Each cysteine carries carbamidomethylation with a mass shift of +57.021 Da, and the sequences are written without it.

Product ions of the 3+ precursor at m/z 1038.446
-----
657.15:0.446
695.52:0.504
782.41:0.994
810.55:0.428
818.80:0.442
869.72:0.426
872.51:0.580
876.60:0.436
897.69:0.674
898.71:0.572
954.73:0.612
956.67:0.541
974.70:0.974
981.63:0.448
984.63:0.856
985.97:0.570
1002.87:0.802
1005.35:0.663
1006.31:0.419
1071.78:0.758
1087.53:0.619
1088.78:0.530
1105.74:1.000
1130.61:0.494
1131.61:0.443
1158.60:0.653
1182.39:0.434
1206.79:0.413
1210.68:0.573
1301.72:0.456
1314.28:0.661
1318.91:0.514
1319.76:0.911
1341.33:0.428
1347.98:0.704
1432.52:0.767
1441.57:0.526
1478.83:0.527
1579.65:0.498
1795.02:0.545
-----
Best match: none found
Precursor neutral mass: 3112.316 Da

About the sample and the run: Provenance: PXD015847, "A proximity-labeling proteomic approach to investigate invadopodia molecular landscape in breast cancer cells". Taxonomy: Homo sapiens. BioID proximity biotinylation was used to map the in-cell neighbours of the invadopodia protein Tks5 in MDA-MB-231 breast cancer cells seeded on gelatin. Biotinylated proteins captured from cells expressing full-length Tks5-BirA*, PX-domain-deleted Tks5-BirA* (short form, not localized to invadopodia) or BirA* alone were compared by label-free quantification, with biological duplicates each injected three times. Sample details: strain: MDA-MB-231; material: cells; extract: avidin pulldown of biotinylated proteins. Digest: trypsin. Tandem mass spectra were obtained on LTQ Orbitrap Velos. Expect fragment mass errors of up to 0.5 m/z.